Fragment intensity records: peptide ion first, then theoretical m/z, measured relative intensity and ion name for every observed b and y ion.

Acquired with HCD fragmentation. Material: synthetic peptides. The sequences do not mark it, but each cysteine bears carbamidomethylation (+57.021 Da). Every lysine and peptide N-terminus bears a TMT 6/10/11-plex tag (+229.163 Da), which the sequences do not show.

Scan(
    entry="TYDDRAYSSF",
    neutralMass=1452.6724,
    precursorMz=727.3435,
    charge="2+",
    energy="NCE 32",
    mzs=[166.086, 253.118, 331.218, 340.150, 440.722, 476.240, 494.281, 557.772, 601.288, 609.308, 644.804, 724.335, 730.352, 845.379, 880.436, 960.406, 1114.537, 1123.469, 1201.569],
    intensities=[13, 16, 12, 4, 19, 7, 8, 9, 12, 92, 18, 48, 52, 100, 2, 8, 2, 17, 1],
    ion=["y1", "y2", "b1", "y3", "b5 2+", "b6 2+", "b2", "b7 2+", "b8 2+", "b3", "b9 2+", "b4", "y6", "y7", "b5", "y8", "b7", "y9", "b8"]
)

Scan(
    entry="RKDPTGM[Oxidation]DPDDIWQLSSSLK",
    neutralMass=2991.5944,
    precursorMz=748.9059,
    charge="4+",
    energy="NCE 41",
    mzs=[372.268, 376.276, 386.271, 429.782, 459.252, 489.360, 528.832, 529.945, 557.343, 568.287, 576.392, 605.982, 630.860, 663.424, 688.374, 736.900, 750.456, 794.414, 851.927, 858.556, 863.540, 908.469, 991.599, 1001.509, 1065.538],
    intensities=[1, 73, 4, 68, 15, 32, 1, 4, 4, 37, 36, 2, 5, 41, 57, 1, 61, 11, 100, 35, 24, 23, 4, 5, 2],
    ion=["b2 2+", "y1", "b1", "b3 2+", "b8 3+", "y2", "b5 2+", "b10 3+", "b6 2+", "b11 3+", "y3", "b12 3+", "b7 2+", "y4", "b8 2+", "b9 2+", "y5", "b10 2+", "b11 2+", "b3", "y6", "b12 2+", "y7", "b13 2+", "b14 2+"]
)

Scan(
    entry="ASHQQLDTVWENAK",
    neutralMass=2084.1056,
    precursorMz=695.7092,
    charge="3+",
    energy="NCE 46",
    mzs=[263.153, 301.207, 327.182, 376.276, 388.239, 391.211, 438.742, 447.313, 447.753, 505.267, 525.298, 561.356, 653.357, 690.398, 781.415, 876.478, 1009.526],
    intensities=[19, 27, 83, 36, 65, 53, 2, 26, 6, 12, 100, 28, 39, 17, 9, 11, 8],
    ion=["b3 2+", "b1", "b4 2+", "y1", "b2", "b5 2+", "y5 2+", "y2", "b6 2+", "b7 2+", "b3", "y3", "b4", "y4", "b5", "y5", "b7"]
)

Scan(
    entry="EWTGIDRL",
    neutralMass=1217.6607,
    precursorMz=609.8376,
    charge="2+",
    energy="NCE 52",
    mzs=[132.102, 288.203, 359.213, 403.230, 545.292, 573.336, 646.340, 674.383, 703.361, 816.445, 860.462],
    intensities=[5, 48, 100, 6, 34, 6, 27, 4, 36, 4, 3],
    ion=["y1", "y2", "b1", "y3", "b2", "y5", "b3", "y6", "b4", "b5", "y7"]
)

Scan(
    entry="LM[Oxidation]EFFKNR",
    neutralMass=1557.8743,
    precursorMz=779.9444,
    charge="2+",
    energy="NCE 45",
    mzs=[175.119, 289.162, 343.254, 470.782, 535.303, 619.332, 646.420, 793.488, 913.469, 940.557, 1069.599],
    intensities=[83, 21, 100, 6, 5, 8, 15, 18, 7, 44, 32],
    ion=["y1", "y2", "b1", "y5 2+", "y6 2+", "b3", "y3", "y4", "b5", "y5", "y6"]
)

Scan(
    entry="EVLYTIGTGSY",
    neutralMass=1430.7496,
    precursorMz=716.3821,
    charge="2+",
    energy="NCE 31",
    mzs=[182.081, 269.113, 326.135, 359.213, 427.182, 458.281, 484.204, 571.365, 597.288, 734.429, 835.476, 948.560, 1005.582, 1106.630, 1163.651],
    intensities=[23, 17, 4, 7, 3, 14, 5, 38, 3, 55, 100, 31, 28, 12, 4],
    ion=["y1", "y2", "y3", "b1", "y4", "b2", "y5", "b3", "y6", "b4", "b5", "b6", "b7", "b8", "b9"]
)

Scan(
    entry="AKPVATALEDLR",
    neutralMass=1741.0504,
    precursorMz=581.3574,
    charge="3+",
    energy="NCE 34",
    mzs=[175.119, 288.203, 301.207, 329.736, 403.230, 427.797, 463.315, 513.839, 549.358, 605.900, 645.357, 658.465, 670.421, 716.394, 721.432, 727.935, 784.477, 817.441, 888.479, 1084.600],
    intensities=[7, 100, 3, 13, 3, 8, 8, 10, 19, 13, 1, 2, 9, 2, 3, 98, 2, 2, 2, 4],
    ion=["y1", "y2", "b1", "b2 2+", "y3", "b4 2+", "b5 2+", "b6 2+", "b7 2+", "b8 2+", "y5", "b2", "b9 2+", "y6", "y11 2+", "b10 2+", "b11 2+", "y7", "y8", "y10"]
)